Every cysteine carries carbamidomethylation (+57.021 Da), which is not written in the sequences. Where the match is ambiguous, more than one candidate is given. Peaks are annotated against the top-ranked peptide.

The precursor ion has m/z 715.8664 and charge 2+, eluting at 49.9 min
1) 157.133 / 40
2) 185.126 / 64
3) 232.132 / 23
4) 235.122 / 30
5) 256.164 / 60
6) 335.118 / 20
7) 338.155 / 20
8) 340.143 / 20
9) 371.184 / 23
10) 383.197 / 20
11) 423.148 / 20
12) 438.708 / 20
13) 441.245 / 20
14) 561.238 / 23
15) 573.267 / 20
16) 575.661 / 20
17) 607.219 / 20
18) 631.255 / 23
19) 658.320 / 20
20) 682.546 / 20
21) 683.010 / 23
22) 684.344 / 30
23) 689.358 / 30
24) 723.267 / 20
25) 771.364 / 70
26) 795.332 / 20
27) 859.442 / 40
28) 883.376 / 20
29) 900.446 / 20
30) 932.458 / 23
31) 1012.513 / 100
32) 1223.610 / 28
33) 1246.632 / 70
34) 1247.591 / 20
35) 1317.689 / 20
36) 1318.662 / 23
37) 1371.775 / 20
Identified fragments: 441.25 y(3) +FFK; 684.34 y(5) +DQ; 771.36 y(6) +S; 1012.51 y(8) +LQ; 1246.63 y(10) +AY; 185.13 b(2) +IA; 256.16 b(3) +A; 157.13 a(2)
Leading candidate: IAAYLQSDQFFK 99%
Modified residues: none; Explained intensity: 41%; Order not fixed by the main ion series: I1-A2, L5-Q6, D8-Q9, F10-K12

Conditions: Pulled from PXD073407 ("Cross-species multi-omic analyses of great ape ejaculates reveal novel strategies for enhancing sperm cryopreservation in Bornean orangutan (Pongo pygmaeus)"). Species listed for the study: Pan troglodytes and Pongo pygmaeus. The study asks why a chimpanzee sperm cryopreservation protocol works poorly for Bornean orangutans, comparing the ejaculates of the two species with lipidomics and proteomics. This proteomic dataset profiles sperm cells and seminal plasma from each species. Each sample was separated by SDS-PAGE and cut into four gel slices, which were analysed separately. Experimental condition: material: seminal plasma. The peptides come from proteins digested with trypsin. Spectrometer: Orbitrap Fusion.